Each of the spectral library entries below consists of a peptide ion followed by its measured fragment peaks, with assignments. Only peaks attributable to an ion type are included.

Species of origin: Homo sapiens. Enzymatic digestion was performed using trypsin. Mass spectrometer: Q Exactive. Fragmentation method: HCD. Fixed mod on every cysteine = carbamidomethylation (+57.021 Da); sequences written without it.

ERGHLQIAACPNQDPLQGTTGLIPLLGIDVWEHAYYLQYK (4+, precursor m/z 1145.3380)
<peaks>
* [136.076,24] (Imm-Y)
* [183.149,24] (internal-PL-CO)
* [211.144,25] (internal-PL)
* [212.103,11] (internal-PN)
* [310.176,29] (y2)
* [324.228,11] (internal-LIP)
* [339.203,26] (internal-PLQ)
* [340.162,14] (internal-PNQ)
* [381.250,13] (internal-GLIP)
* [438.234,16] (y3)
* [455.188,64] (internal-PNQD)
* [551.318,16] (y4)
* [568.785,12] (b10++)
* [593.315,22] (b5)
* [609.361,21] (internal-PLLGID)
* [714.382,18] (y5)
* [721.373,26] (b6)
* [738.363,12] (b13++)
* [786.870,12] (b14-H2O++)
* [787.367,22] (b14-NH3++)
* [795.875,54] (b14++)
* [806.462,17] (a7)
* [834.457,46] (b7)
* [844.399,13] (b15++)
* [892.935,14] (y14++)
* [900.945,17] (b16++)
* [905.494,34] (b8)
* [949.474,17] (y15++)
* [964.972,16] (b17++)
* [965.474,23] (b17++ M+1)
* [976.532,54] (b9)
* [1054.546,66] (y17++)
* [1055.047,100] (y17++ M+1)
* [1085.539,24] (y8)
* [1108.568,11] (a10)
* [1111.088,12] (y18++)
* [1111.591,20] (y18++ M+1)
* [1136.562,63] (b10)
* [1179.585,13] (b22++)
* [1214.577,14] (y9)
* [1236.126,16] (b23++)
* [1325.702,13] (y23++)
* [1326.201,26] (y23++ M+1)
* [1400.665,19] (y10)
* [1590.744,49] (b14)
* [1614.758,12] (y12)
* [1615.758,14] (y12 M+1)
* [1784.864,17] (y14)
* [2108.090,20] (y17)
* [2109.092,33] (y17 M+1)
</peaks>
How sure: high

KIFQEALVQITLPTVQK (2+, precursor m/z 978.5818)
<peaks>
* [101.071,5] (Imm-Q)
* [120.081,8] (Imm-F)
* [129.102,28] (y1-H2O)
* [147.113,6] (y1)
* [181.097,6] (internal-PT-H2O)
* [199.108,5] (internal-PT)
* [228.134,5] (internal-VQ)
* [242.186,4] (b2)
* [257.161,10] (y2-H2O)
* [258.109,4] (internal-QE)
* [258.145,15] (y2-NH3)
* [275.171,16] (y2)
* [276.134,11] (internal-FQ)
* [280.165,6] (internal-PTV-H2O)
* [298.176,4] (internal-PTV)
* [329.146,3] (internal-QEA)
* [371.245,4] (b3-H2O)
* [374.240,10] (y3)
* [389.253,6] (b3)
* [405.176,9] (internal-FQE)
* [426.234,14] (internal-PTVQ)
* [475.287,4] (y4)
* [476.214,8] (internal-FQEA)
* [517.313,3] (b4)
* [554.329,7] (y5-H2O)
* [572.339,100] (y5)
* [618.361,4] (a5)
* [627.366,6] (b11-H2O++)
* [629.329,3] (b5-NH3)
* [636.370,5] (b11++)
* [646.355,7] (b5)
* [685.423,16] (y6)
* [689.402,4] (a6)
* [717.392,11] (b6)
* [786.471,24] (y7)
* [802.482,7] (a7)
* [813.451,3] (b7-NH3)
* [830.476,20] (b7)
* [899.555,16] (y8)
* [929.545,27] (b8)
* [970.071,6] (precursor-NH3++)
* [1010.589,9] (y9-NH3)
* [1027.613,25] (y9)
* [1057.603,15] (b9)
* [1126.682,25] (y10)
* [1170.687,13] (b10)
* [1239.765,14] (y11)
* [1253.725,6] (b11-H2O)
* [1271.737,10] (b11)
* [1310.804,15] (y12)
* [1366.809,9] (b12-H2O)
* [1367.810,9] (b12-H2O M+1)
* [1384.820,14] (b12)
* [1439.846,9] (y13)
* [1567.905,5] (y14)
* [1714.975,6] (y15)
</peaks>
How sure: high

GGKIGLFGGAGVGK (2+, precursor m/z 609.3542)
<peaks>
* [120.081,15] (Imm-F)
* [129.102,100] (y1-H2O)
* [130.086,7] (y1-NH3)
* [147.113,13] (y1)
* [157.097,5] (internal-GV)
* [186.124,11] (y2-H2O)
* [204.134,17] (y2)
* [225.134,5] (b3-H2O)
* [226.118,6] (b3-NH3)
* [243.145,20] (b3)
* [303.202,4] (y3)
* [328.233,6] (a4)
* [338.218,16] (b4-H2O)
* [356.229,30] (b4)
* [360.224,11] (y4)
* [413.250,9] (b5)
* [431.261,6] (y5)
* [488.282,6] (y6)
* [526.333,7] (b6)
* [545.304,19] (y7)
* [552.332,4] (y12++)
* [673.402,3] (b7)
* [692.372,28] (y8)
* [805.459,8] (y9)
* [862.476,69] (y10)
* [915.498,4] (b11)
* [975.560,22] (y11)
* [1014.570,3] (b12)
</peaks>
How sure: high